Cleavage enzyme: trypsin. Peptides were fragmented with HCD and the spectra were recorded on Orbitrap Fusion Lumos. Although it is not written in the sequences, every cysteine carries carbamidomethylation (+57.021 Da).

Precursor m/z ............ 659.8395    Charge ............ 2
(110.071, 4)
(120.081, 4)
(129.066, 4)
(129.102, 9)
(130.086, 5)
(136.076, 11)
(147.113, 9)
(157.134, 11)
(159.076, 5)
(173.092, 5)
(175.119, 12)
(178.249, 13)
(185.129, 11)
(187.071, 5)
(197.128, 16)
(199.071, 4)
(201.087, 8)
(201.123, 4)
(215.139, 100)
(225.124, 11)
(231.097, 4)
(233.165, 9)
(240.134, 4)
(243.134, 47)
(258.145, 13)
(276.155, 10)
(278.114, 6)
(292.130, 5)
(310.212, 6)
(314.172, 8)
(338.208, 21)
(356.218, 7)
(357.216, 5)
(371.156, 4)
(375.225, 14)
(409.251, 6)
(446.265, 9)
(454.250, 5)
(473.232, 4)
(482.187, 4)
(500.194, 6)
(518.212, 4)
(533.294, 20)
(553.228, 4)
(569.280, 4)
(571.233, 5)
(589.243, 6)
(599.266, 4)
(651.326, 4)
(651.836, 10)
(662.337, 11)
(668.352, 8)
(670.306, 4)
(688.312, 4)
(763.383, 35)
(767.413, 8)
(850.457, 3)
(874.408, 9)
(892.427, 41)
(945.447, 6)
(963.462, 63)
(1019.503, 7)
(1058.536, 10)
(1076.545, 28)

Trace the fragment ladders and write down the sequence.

The precursor ion at m/z 659.8395 carries charge 2+, so its neutral mass is 1317.664 Da.

Stepping through the y ions from the C-terminus, beginning from water plus a proton (19.018):
y1 147.113: +128.095 = K
y2 276.155: +129.042 = E
y3 375.225: +99.070 = V
y4 446.265: +71.040 = A
y5 533.294: +87.029 = S
y6 662.337: +129.043 = E
y7 763.383: +101.046 = T
y8 892.427: +129.044 = E
y9 963.462: +71.035 = A
y10 1076.545: +113.083 = L/I
What is left from the last y ion to MH+: 242.13 = a gap that could be E + L/I, or K + N

From a start of one proton (1.007), the b ions read from the N-terminal end:
b2 243.134: +242.127 = a gap that could be E + L/I, or K + N
b3 356.218: +113.084 = L/I

The steps fix (242.127 Da)LAETESAVEK, where a mass stands for residues that they leave open. Mass does not tell L from I, so L stands for either.

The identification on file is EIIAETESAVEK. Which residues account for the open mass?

The gap of 242.127 is EI, calculated 242.127.
Total: 1317.666 Da calculated, 1317.664 Da from the precursor.

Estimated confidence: 99%
Peak assignments:
* 129.102 = y1-H2O
* 130.086 = y1-NH3
* 147.113 = y1
* 157.134 = IA-CO internal
* 159.076 = SA internal
* 173.092 = AE-CO internal
* 185.129 = IA internal
* 201.087 = AE internal
* 215.139 = a2
* 225.124 = b2-H2O
* 231.097 = ET internal
* 243.134 = b2
* 258.145 = y2-H2O
* 276.155 = y2
* 314.172 = IAE internal
* 338.208 = b3-H2O
* 356.218 = b3
* 357.216 = y3-H2O
* 375.225 = y3
* 446.265 = y4
* 473.232 = y9-H2O^2
* 533.294 = y5
* 651.326 = parent-NH3^2
* 662.337 = y6
* 763.383 = y7
* 874.408 = y8-H2O
* 892.427 = y8
* 945.447 = y9-H2O
* 963.462 = y9
* 1058.536 = y10-H2O
* 1076.545 = y10